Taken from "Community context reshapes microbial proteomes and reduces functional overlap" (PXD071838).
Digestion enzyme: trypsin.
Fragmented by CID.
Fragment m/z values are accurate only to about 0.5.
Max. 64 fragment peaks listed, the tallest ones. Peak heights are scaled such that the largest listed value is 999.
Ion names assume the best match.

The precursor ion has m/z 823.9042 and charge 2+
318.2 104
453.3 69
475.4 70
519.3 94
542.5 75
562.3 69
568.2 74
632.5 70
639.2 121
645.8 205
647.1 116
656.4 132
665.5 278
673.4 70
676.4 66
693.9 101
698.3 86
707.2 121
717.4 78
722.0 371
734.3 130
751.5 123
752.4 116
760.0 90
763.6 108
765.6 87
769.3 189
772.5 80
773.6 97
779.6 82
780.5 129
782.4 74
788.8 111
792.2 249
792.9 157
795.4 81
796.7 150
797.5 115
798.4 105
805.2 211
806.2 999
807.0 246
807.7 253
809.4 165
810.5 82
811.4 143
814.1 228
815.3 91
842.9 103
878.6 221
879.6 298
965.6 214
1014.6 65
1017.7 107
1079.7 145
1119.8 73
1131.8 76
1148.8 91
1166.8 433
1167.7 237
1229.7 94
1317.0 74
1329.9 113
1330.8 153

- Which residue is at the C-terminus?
  K = lysine.

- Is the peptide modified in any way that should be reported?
  No modifications to list.

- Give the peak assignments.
  519.3 -> y5, 734.3 -> y7, 878.6 -> y9, 965.6 -> y10, 1079.7 -> y11, 1166.8 -> y12, 1329.9 -> y13, 722.0 -> y14²⁺, 318.2 -> b3, 568.2 -> b5, 769.3 -> b7, 1014.6 -> b10, 1229.7 -> b12, 1330.8 -> b13, 717.4 -> y7-NH3, 1148.8 -> y12-H2O, 751.5 -> b7-H2O, 809.4 -> b8-NH3, 453.3 -> a4, 665.5 -> b6-NH3 or y13²⁺, 810.5 -> b8-NH3 M+1, 1167.7 -> y12 M+1

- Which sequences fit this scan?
  GFIYSNSGSTNTTGLK (confidence 99%)

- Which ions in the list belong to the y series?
  y5, y7, y9, y10, y11, y12, y13 and y14.

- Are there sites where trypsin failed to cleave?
  The peptide contains none.

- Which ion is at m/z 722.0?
  The identity of the m/z 722.0 peak is y14²⁺: the last 14 residues (IYSNSGSTNTTGLK), charge 2+.